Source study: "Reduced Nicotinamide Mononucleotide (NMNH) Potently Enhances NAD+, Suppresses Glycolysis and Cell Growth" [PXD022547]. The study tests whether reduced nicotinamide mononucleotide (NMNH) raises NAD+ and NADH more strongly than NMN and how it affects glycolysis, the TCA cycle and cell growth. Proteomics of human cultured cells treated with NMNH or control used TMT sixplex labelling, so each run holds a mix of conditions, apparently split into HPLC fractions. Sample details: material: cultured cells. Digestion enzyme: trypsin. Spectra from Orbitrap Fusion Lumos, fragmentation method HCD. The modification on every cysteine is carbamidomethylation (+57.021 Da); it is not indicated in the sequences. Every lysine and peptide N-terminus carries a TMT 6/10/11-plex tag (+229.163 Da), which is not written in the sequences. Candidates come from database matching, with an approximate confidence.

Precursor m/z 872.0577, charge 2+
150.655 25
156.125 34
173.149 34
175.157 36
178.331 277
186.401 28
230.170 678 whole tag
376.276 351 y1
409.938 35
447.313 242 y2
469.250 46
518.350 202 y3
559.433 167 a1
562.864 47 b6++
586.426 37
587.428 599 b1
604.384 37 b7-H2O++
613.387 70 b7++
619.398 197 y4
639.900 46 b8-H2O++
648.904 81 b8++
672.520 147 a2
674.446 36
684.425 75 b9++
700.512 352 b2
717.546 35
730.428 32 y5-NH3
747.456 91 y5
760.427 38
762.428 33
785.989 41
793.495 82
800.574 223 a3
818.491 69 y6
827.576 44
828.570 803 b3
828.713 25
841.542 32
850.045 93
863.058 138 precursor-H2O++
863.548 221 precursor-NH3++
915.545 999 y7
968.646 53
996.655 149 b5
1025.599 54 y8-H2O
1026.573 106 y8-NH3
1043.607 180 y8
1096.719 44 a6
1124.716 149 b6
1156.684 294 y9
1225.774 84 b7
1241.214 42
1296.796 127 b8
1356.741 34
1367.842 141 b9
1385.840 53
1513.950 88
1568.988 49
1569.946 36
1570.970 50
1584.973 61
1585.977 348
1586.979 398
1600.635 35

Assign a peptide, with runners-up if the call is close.
KLQPAQTAAK
Confidence: 99%
Alternatives: n/a